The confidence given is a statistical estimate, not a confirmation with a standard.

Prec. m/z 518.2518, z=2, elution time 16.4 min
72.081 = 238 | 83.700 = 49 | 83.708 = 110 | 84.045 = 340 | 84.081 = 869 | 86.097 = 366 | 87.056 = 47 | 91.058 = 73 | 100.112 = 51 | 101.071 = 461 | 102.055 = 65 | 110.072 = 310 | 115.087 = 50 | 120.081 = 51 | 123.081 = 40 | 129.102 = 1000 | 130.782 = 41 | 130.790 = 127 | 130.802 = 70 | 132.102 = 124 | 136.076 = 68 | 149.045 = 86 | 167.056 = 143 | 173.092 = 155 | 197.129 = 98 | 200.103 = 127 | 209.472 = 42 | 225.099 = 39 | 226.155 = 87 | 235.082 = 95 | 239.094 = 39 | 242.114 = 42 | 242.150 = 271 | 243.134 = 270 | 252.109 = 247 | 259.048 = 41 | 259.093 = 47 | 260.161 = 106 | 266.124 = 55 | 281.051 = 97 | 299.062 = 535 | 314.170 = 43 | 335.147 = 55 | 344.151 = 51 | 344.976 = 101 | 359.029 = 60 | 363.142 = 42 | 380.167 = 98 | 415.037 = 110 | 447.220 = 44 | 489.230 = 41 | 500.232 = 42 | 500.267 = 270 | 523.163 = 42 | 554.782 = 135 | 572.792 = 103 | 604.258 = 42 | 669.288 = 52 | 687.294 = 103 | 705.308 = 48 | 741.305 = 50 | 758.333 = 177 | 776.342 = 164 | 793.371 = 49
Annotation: y1 (132.10), y2 (260.16), b2 (252.11), b3 (380.17), b5 (604.26), b6 (705.31), b7 (776.34), y2-18 (242.15), y2-17 (243.13), y3-17 (314.17), b2-17 (235.08), b3-17 (363.14), b6-18 (687.29), b6-18^2 (344.15), b7-18 (758.33), a1 (87.06), imm(Q-17) (84.05), imm(L/I) (86.10), imm(Q) (101.07), imm(H) (110.07)
Assignment: NHQHSTAQL
Probability: 99%
Modifications: none | Elemental formula: C42H66N16O15 | Theoretical neutral mass: 1034.4894 Da | Precursor error: -0.3 ppm | Source protein: Zinc finger and BTB domain-containing protein 1 (ZBTB1, Q9Y2K1) | Observed mass: 1034.489 Da | Order not fixed by the main ion series: N1-H2, H4-S5

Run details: The sample was prepared from Homo sapiens. Conditions of this sample: material: leukemic blasts; clinical group: acute myeloid leukemia; extract: MHC class I peptides. Undigested sample; no protease applied. Which instrument? Q Exactive HF.